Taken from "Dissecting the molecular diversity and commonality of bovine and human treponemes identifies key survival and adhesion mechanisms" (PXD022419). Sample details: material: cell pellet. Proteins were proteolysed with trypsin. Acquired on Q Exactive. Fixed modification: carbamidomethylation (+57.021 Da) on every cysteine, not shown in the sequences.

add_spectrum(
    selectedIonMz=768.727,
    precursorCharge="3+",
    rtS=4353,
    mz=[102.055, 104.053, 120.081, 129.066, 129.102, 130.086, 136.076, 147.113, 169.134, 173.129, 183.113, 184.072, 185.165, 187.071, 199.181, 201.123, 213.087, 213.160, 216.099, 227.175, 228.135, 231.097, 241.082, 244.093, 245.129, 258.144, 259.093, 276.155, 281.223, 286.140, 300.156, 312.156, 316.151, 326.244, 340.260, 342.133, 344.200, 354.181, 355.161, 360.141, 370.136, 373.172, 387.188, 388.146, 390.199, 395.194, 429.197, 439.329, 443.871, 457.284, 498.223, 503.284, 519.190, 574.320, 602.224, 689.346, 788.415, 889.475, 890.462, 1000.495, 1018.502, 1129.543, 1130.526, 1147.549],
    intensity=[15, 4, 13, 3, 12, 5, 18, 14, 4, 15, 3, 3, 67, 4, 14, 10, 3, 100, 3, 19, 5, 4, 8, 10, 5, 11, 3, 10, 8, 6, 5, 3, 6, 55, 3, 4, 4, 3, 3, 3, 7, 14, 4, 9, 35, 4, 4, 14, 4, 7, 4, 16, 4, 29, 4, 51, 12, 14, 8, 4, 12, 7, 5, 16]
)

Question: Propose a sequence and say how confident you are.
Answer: VIILMGSGADTVEETVDALNEK
Probability: 99%

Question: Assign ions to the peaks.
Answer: {"immonium E": 102.055, "immonium M": 104.053, "internal GA": 129.066, "y1-H2O": 129.102, "y1-NH3": 130.086, "y1": 147.113, "internal TV-CO": 173.129, "internal TV-H2O": 183.113, "a2": 185.165, "internal AD": 187.071, "internal II-CO": 199.181, "internal TV": 201.123, "internal ET-H2O": 213.087, "b2": 213.160, "internal SGA": 216.099, "internal II": 227.175, "internal LN": 228.135, "internal ET": 231.097, "internal EE-H2O": 241.082, "internal NE": 244.093, "y2-H2O": 258.144, "internal EE": 259.093, "y2": 276.155, "internal VDA": 286.140, "internal DAL": 300.156, "internal DTV": 316.151, "b3": 326.244, "internal IIL": 340.260, "internal EET-H2O": 342.133, "internal EET": 360.141, "y3-NH3": 373.172, "internal ADTV": 387.188, "y3": 390.199, "b4": 439.329, "y4": 503.284, "y5": 574.320, "y6": 689.346, "y7": 788.415, "y9-H2O": 1000.495, "y9": 1018.502, "y10-H2O": 1129.543, "y10-NH3": 1130.526, "y10": 1147.549}

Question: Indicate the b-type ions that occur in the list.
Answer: b2, b3 and b4.

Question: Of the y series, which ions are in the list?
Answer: y1, y2, y3, y4, y5, y6, y7, y9 and y10.

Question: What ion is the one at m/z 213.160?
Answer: The peak at m/z 213.160 belongs to b2, i.e. the first 2 residues (VI), charge 1+.

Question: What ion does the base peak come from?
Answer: m/z 213.160 is identified as b2, representing the first 2 residues (VI), charge 1+.